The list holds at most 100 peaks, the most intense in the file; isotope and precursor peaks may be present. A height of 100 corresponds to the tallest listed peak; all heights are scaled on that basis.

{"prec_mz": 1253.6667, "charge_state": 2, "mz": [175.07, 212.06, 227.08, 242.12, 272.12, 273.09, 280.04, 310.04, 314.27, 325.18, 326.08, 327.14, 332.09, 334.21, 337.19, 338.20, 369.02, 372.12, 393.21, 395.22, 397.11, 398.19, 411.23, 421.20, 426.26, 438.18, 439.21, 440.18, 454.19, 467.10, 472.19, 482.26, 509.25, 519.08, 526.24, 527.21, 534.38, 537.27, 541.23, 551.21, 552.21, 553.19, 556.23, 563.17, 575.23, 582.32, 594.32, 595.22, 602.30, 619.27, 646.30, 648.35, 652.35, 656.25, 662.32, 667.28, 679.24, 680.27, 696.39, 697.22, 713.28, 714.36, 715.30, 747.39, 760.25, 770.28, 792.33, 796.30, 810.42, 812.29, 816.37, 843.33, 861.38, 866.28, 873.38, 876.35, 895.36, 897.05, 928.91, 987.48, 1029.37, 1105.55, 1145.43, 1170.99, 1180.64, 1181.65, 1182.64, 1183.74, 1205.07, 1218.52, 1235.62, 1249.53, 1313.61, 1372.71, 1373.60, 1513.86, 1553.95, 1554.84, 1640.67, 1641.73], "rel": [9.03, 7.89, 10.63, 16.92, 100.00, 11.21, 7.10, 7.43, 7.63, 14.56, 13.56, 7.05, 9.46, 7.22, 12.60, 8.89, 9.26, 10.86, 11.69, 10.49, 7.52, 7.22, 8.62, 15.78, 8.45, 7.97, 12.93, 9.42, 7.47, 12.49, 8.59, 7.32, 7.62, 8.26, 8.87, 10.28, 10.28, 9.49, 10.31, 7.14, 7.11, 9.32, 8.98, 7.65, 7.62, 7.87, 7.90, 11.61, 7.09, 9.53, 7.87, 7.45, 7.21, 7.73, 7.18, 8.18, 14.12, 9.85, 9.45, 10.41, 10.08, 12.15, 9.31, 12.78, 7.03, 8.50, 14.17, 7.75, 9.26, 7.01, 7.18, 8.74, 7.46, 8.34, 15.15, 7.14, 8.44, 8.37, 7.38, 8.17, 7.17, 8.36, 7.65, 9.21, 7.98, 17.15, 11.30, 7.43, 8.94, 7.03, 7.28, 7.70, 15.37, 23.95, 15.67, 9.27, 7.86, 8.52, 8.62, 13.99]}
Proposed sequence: LQENPNLLATVAQQLGIQTSDPR [highly likely]
Modifications: none
Elemental formula: C107H180N32O37
Matched intensity: 23%
Source protein: Tetratricopeptide TPR_2 (Tery_2742, Q110Z8)
Organism: Trichodesmium erythraeum
Neutral mass: 2505.319 Da
Ions assigned: 175.07 y(1)+, 242.12 b(2)+, 272.12 y(2)+, 467.10 b(4)-H2O+, 575.23 y(5)+, 582.32 b(5)+, 679.24 b(6)-NH3+, 696.39 b(6)+, 792.33 b(7)-NH3+, 816.37 y(7)+, 873.38 y(8)+, 1313.61 y(12)+, 1513.86 y(14)+

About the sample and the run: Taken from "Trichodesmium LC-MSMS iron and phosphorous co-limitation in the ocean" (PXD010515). The origin of the sample is Trichodesmium erythraeum IMS101. Conditions of this sample: strain: IMS101. Digestion of the proteins employed trypsin. The mass spectrometer used for acquisition was Orbitrap Fusion. Fragments were measured at unit resolution, so match them within 0.5 m/z.